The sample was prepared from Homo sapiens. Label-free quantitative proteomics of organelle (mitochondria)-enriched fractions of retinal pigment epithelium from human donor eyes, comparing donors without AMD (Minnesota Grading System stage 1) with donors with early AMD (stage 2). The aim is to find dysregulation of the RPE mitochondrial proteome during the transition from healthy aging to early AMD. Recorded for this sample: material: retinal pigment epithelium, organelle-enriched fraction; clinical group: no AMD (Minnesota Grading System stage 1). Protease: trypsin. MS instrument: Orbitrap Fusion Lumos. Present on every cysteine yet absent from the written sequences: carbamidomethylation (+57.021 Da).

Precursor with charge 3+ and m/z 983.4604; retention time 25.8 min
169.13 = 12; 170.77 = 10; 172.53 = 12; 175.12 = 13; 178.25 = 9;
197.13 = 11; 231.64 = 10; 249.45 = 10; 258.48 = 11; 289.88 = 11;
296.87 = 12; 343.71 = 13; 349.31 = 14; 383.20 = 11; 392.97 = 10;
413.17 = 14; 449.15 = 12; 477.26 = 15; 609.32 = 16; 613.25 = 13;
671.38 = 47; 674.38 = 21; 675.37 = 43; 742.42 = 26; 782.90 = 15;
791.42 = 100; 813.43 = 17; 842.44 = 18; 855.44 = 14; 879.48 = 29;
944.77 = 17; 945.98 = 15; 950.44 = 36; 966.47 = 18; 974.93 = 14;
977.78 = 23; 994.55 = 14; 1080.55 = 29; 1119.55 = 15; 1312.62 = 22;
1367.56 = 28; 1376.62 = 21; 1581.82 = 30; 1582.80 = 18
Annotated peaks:
175.12 y1 +R
671.38 y6
742.42 y7 +A
879.48 y8 +H
1080.55 y10 +SN
609.32 y11++ +H
1581.82 y15
791.42 y15++
945.98 y18++ +AHT
1376.62 y26++
950.44 y27+++ +P
197.13 b2 +VP
1367.56 b13
782.90 y15-NH3++
169.13 a2
977.78 parent-NH3+++
413.17 internal PEGE
613.25 internal PEGEEA
Call: VPEGEEACGEAHTPPAVHSNHAPVTQAR 90%
Elemental formula: C123H190N40O43S | Theoretical neutral mass: 2947.3631 Da | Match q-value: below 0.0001 | From protein: Vasorin (VASN, Q6EMK4) | Location: 543-570 | Protein's organism: Homo sapiens | Precursor neutral mass: 2947.359 Da